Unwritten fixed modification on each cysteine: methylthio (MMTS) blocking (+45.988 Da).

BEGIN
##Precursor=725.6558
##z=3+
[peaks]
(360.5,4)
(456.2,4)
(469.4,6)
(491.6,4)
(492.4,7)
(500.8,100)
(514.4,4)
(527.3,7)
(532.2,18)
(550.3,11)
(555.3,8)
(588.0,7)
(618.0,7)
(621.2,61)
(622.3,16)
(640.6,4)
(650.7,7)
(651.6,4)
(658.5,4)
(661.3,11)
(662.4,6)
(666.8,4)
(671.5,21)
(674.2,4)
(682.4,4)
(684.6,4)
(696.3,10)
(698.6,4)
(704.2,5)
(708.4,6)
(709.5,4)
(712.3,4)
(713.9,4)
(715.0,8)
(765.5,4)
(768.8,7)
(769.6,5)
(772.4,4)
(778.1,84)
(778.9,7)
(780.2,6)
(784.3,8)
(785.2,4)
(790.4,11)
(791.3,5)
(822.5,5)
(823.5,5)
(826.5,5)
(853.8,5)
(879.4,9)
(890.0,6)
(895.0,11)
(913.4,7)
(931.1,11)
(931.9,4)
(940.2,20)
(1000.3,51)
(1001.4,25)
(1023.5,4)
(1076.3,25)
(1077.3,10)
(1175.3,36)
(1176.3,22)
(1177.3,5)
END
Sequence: FCPAGVYEYVPLEEGDGQR
Chance of being right: 99%
Mods: only the fixed ones
Chemical formula: C96H139N23O31S2
Monoisotopic mass: 2173.9449 Da
Error: +0.3 ppm
Intensity explained: 70%
Bonds covered: 9 of 18
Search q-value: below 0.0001
From protein: Electron transfer flavoprotein-ubiquinone oxidoreductase (BEMITA_LOCUS167, A0AAI8UPP6)
Neutral mass: 2173.946 Da
Stretches of unproven order: F1-C2, P3-V6, P11-L12, G15-R19
Annotation: 500.8 -> y9++, 532.2 -> y5+, 550.3 -> y10++, 621.2 -> b6+, 622.3 -> b6+ isotope, 661.3 -> y6+, 662.4 -> y6+ isotope, 696.3 -> y12++, 778.1 -> y13++, 784.3 -> b7+, 785.2 -> b7+ isotope, 790.4 -> y7+, 791.3 -> y7+ isotope, 913.4 -> b8+, 931.1 -> y17-H2O++, 940.2 -> y17++, 1000.3 -> y9+, 1001.4 -> y9+ isotope, 1076.3 -> b9+, 1077.3 -> b9+ isotope, 1175.3 -> b10+, 1176.3 -> b10+ isotope

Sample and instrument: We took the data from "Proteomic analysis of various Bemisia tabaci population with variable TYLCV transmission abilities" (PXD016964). The specimen is from Bemisia tabaci. The sample: material: whole adult insects; medium: cotton seedlings. Digest: trypsin. Run on LTQ Orbitrap Velos. Low-resolution MS/MS; allow 0.5 m/z on fragment masses.